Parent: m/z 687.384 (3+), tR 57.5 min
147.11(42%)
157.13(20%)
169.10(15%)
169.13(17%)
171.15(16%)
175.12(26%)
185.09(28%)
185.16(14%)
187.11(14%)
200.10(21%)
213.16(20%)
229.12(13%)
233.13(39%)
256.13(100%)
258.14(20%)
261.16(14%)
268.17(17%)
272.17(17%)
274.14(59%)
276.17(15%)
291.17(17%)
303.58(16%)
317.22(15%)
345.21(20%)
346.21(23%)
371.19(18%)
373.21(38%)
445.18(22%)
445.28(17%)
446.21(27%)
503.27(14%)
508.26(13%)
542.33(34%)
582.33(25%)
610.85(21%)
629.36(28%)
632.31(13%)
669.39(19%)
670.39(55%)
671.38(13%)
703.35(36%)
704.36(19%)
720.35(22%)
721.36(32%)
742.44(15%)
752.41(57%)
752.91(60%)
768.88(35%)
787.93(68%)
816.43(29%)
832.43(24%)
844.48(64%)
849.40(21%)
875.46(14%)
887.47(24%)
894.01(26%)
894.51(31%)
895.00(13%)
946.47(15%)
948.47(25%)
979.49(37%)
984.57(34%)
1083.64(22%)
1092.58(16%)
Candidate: SSVVLAGPEHVELLSPVAQK
Estimated confidence: 99%
Formula: C92H154N24O29
Calculated monoisotopic mass: 2059.1314 Da
Intensity explained: 43%
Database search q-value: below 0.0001
From protein: Malonate--CoA ligase ACSF3, mitochondrial (ACSF3, Q58DN7)
Location: 144-163
Measured neutral mass: 2059.130 Da
Order taken from the database: S1-V3, G7-E9, E12-L13, A18-Q19
Peak assignments: [(147.11, "y1+"), (256.13, "b3-H2O+"), (258.14, "y2-NH3+"), (268.17, "internal PVA"), (274.14, "b3+"), (345.21, "a4+"), (346.21, "y3+"), (373.21, "b4+"), (445.28, "y4+"), (542.33, "y5+"), (610.85, "y11++"), (629.36, "y6+"), (742.44, "y7+"), (752.41, "y14++"), (787.93, "y15++"), (844.48, "y16++"), (894.01, "y17++"), (894.51, "y17++ M+1"), (984.57, "y9+"), (1083.64, "y10+")]

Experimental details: Organism(s): Bos taurus. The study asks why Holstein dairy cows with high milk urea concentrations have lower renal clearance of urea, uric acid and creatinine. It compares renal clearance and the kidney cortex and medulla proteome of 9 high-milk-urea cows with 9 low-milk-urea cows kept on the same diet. Digestion: trypsin. The spectra were recorded on Q Exactive HF.